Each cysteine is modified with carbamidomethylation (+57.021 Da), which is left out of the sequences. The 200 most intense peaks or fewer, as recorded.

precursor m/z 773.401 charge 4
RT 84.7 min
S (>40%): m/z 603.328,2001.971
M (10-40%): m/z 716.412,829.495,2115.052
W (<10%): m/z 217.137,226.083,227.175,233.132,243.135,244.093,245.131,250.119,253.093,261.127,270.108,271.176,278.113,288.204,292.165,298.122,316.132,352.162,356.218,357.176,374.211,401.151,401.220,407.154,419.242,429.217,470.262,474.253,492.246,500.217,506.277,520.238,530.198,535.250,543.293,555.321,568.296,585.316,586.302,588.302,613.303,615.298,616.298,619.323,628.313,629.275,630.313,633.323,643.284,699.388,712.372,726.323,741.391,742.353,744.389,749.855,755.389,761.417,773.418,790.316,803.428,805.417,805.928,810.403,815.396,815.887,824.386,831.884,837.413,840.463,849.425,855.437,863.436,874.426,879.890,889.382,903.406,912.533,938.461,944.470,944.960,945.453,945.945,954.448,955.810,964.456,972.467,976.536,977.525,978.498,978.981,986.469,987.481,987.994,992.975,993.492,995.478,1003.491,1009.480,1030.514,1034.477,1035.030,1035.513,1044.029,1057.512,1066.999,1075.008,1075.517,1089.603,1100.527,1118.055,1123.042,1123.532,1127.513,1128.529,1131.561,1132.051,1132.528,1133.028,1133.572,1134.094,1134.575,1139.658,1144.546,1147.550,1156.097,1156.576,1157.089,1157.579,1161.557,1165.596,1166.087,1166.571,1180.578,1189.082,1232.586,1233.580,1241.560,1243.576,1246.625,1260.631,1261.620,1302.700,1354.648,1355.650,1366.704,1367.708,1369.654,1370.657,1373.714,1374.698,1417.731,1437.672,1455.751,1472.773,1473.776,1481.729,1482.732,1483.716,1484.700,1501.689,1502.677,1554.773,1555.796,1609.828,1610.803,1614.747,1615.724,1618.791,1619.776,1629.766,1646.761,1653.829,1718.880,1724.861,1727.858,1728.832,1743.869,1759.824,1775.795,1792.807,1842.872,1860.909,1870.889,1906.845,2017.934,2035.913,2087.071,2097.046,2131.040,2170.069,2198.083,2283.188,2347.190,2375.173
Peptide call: ILENYKPGDMVIVHDYNLM[+15.9949]LLPSMLR
ID confidence: 99%
Lower-ranked matches: none in contention
Share of listed intensity explained: 74%; Backbone bonds with an ion: 21 of 25; Species: Sordaria macrospora; Neutral mass: 3089.575 Da
Assignments:
y2: 288.204
y3: 419.242
y4: 506.277
y5: 603.328
y6: 716.412
y7: 829.495
y8: 976.536
y9: 1089.603
y11: 1366.704
y12: 1481.729
y13: 1618.791
y20++: 1165.596
b2: 227.175
b3: 356.218
b4: 470.262
b5: 633.323
b6: 761.417
b9: 1030.514
b10: 1161.557
b11: 1260.631
b12: 1373.714
b13: 1472.773
b14: 1609.828
b14++: 805.417
b15: 1724.861
b16++: 944.470
b17: 2001.971
b18: 2115.052
b19++: 1131.561
b20: 2375.173
y2-NH3: 271.176
y4-NH3++: 245.131
y5-H2O: 585.316
y5-NH3: 586.302
y6-NH3: 699.388
y8-CH4SO: 912.533
y10-CH4SO: 1139.658
y20-H2O++: 1156.576
b5-NH3: 616.298
b6-NH3: 744.389
b7-H2O: 840.463
b10-NH3: 1144.546
b13-NH3: 1455.751
b16-NH3: 1870.889
b17-NH3++: 992.975
b18-H2O: 2097.046
b19-CH4SO: 2198.083
b19-NH3++: 1123.042
a10: 1133.572
a18: 2087.071
a20: 2347.190
internal-EN-H2O: 226.083
internal-LM[+15.9949]-CO: 233.132
internal-LE: 243.135
internal-EN: 244.093
internal-NY-CO: 250.119
internal-HD: 253.093
internal-LM[+15.9949]: 261.127
internal-PGD: 270.108
internal-NY: 278.113
internal-YK: 292.165
internal-PSM-H2O: 298.122
internal-PSM: 316.132
internal-VHD: 352.162
internal-LEN: 357.176
internal-LM[+15.9949]L: 374.211
internal-PGDM: 401.151
internal-ENY: 407.154
internal-LPSM: 429.217
internal-PGDMV: 500.217
internal-LENY: 520.238
internal-HDYN: 530.198
internal-ENYK: 535.250
internal-PGDMVI: 613.303
a10 isotope: 1134.575
y11 isotope: 1367.708
b13 isotope: 1473.776
y12 isotope: 1482.732

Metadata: Sample species: Sordaria macrospora. Recorded for this sample: strain: R19027 (wild type); genotype: wild type; genome: PRJNA391581; material: mycelium; time: 7 days; medium: BMM liquid medium; method: trypsin digestion, pH 8. Proteolysis: trypsin.